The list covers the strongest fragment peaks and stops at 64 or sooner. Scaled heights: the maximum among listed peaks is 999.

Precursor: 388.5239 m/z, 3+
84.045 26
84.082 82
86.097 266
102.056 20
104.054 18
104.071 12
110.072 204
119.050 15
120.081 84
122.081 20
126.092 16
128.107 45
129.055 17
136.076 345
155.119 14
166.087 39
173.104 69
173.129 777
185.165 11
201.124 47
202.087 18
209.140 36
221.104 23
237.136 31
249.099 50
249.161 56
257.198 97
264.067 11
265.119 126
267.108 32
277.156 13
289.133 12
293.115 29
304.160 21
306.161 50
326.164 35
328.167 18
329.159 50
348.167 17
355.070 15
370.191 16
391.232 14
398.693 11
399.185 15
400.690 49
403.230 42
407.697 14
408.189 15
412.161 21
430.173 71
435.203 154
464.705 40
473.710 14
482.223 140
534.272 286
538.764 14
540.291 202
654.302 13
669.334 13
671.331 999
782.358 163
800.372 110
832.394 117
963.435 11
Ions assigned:
m/z 306.161: y2 +RM
m/z 435.203: y3 +E
m/z 534.272: y4 +V
m/z 671.331: y5 +H
m/z 800.372: y6 +E
m/z 400.690: y6++
m/z 963.435: y7 +Y
m/z 482.223: y7++
m/z 538.764: y8++ +L
m/z 201.124: b2 +SL
m/z 289.133: y2-NH3
m/z 654.302: y5-NH3
m/z 782.358: y6-H2O
m/z 473.710: y7-NH3++
m/z 173.129: a2
m/z 209.140: int HV-CO
m/z 237.136: int HV
m/z 249.099: int EH-H2O
m/z 249.161: int LY-CO
m/z 265.119: int YE-CO
m/z 267.108: int EH
m/z 277.156: int LY
m/z 293.115: int YE
m/z 412.161: int YEH-H2O
m/z 430.173: int YEH
m/z 84.045: E-H2O immonium
m/z 86.097: L/I immonium
m/z 102.056: E immonium
m/z 104.054: M immonium
m/z 110.072: H immonium
m/z 136.076: Y immonium
Proposed peptide: SLYEHVERM (99%)
Formula: C50H78N14O16S; Monoisotopic mass: 1162.5441 Da; Matched intensity: 77%; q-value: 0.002; Protein's organism: Homo sapiens; Residues the ladder does not order: R8-M9

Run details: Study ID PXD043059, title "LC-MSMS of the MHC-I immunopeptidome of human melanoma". The sample under study is from Homo sapiens. Digestion enzyme: none used. Which instrument? orbitrap.